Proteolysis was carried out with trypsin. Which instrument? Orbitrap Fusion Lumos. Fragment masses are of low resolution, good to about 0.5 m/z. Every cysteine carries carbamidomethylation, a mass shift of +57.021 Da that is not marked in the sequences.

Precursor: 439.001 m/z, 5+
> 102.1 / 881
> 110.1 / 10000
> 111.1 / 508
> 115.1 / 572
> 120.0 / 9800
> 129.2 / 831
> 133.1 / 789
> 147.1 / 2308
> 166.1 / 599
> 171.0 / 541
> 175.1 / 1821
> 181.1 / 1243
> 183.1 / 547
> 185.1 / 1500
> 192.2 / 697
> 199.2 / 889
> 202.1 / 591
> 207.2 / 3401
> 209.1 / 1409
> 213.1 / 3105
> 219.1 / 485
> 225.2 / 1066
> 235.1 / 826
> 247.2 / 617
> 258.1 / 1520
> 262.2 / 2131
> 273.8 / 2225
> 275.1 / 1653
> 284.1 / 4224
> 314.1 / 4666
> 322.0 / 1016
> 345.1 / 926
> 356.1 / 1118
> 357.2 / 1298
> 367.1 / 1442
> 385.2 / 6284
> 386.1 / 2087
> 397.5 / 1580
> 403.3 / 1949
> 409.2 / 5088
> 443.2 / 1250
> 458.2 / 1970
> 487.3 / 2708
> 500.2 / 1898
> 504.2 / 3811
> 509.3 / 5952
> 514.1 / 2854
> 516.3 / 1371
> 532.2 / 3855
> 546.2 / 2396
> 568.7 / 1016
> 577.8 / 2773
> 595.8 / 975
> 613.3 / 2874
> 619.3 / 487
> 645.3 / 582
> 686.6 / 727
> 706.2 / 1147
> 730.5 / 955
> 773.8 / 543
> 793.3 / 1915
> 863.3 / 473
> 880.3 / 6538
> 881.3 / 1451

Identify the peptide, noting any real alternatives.
  TPDAFISSFAHHSSCHFSR, 0.99

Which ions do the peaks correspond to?
175.1 [y1], 262.2 [y2], 409.2 [y3], 546.2 [y4], 273.8 [y4++], 706.2 [y5], 793.3 [y6], 880.3 [y7], 509.3 [y8++], 577.8 [y9++], 613.3 [y10++], 730.5 [y12++], 773.8 [y13++], 314.1 [b3], 385.2 [b4], 532.2 [b5], 645.3 [b6], 863.3 [y7-NH3], 181.1 [b2-H2O], 514.1 [b5-H2O], 171.0 [a2], 357.2 [a4], 504.2 [a5], 110.1 [Imm-H], 120.0 [Imm-F], 386.1 [b4 M+1], 881.3 [y7 M+1]

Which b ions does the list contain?
b3, b4, b5 and b6.

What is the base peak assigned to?
The ion observed at m/z 110.1 is Imm-H. It represents the immonium ion of histidine.

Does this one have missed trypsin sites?
Missed sites: 0.

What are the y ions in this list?
y1, y2, y3, y4, y5, y6, y7, y8, y9, y10, y12 and y13.